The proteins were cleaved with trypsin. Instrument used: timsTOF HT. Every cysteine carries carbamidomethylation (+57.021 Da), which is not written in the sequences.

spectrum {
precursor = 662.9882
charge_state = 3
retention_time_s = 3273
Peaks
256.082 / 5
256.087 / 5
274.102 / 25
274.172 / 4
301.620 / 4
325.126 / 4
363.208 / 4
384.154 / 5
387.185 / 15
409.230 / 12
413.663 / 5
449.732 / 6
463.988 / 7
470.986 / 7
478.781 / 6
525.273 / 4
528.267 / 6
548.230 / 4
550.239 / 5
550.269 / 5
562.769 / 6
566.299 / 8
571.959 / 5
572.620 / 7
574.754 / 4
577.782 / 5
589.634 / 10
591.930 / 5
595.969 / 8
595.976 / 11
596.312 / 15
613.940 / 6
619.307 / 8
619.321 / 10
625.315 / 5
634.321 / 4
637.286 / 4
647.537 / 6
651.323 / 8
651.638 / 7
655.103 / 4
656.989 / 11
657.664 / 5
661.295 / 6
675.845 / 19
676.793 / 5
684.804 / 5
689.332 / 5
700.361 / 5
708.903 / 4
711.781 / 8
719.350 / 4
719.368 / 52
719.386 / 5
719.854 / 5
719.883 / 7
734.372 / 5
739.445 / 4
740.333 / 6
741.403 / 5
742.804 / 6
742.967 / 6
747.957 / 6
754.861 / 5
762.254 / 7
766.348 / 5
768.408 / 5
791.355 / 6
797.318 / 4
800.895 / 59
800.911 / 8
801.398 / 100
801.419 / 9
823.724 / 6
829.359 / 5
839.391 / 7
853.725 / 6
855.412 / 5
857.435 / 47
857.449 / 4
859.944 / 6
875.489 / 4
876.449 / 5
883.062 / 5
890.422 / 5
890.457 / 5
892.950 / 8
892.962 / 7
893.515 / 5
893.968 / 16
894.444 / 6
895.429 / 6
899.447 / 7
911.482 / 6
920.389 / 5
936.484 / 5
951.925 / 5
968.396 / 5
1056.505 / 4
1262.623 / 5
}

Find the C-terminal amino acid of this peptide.
Arginine, i.e. R.

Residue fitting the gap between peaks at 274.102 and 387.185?
A gap of 113.083 fits leucine or isoleucine (L/I), residue mass 113.084.

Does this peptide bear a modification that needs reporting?
No reportable modification.

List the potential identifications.
DSALYSLLREEWDHPR
Chance of being right: 99%
Close rivals: none

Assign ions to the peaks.
274.102 is b3 | 387.185 is b4 | 409.230 is y3 | 562.769 is y8++ | 571.959 is y13+++ | 619.307 is y9++ | 637.286 is b6 | 656.989 is prec-H2O+++ | 675.845 is y10++ | 719.368 is y11++ | 800.895 is y12++ | 801.398 is y12++ 13C | 839.391 is y6 | 857.435 is y13++ | 892.962 is y14++ | 936.484 is y15++